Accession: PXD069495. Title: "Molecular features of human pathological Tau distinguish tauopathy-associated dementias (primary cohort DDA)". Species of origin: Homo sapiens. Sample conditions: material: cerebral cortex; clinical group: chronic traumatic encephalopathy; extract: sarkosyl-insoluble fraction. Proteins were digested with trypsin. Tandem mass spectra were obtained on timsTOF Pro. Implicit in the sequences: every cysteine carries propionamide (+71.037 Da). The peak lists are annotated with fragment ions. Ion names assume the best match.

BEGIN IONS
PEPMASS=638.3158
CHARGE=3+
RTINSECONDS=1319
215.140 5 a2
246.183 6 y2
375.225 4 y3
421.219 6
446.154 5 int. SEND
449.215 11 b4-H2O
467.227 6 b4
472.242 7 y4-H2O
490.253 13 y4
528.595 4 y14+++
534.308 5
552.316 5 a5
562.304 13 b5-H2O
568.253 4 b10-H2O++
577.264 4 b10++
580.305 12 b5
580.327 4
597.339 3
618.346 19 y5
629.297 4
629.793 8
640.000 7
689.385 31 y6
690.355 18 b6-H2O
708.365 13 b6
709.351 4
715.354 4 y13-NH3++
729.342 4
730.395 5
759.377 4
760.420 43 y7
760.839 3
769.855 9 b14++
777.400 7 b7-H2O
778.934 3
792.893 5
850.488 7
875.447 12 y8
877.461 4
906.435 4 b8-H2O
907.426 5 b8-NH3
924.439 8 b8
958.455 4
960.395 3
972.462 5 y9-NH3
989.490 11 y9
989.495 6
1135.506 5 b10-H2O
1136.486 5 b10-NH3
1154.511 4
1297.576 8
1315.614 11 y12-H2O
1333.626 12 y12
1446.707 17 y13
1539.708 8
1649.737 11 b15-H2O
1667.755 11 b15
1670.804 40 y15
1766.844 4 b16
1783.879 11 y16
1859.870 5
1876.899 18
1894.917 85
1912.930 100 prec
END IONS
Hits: {"ELSHLQSENDAAKDEVK": "99%"}
Precursor error: +4.3 ppm; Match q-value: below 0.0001; Measured neutral mass: 1911.926 Da; Order not fixed by the main ion series: S7-E8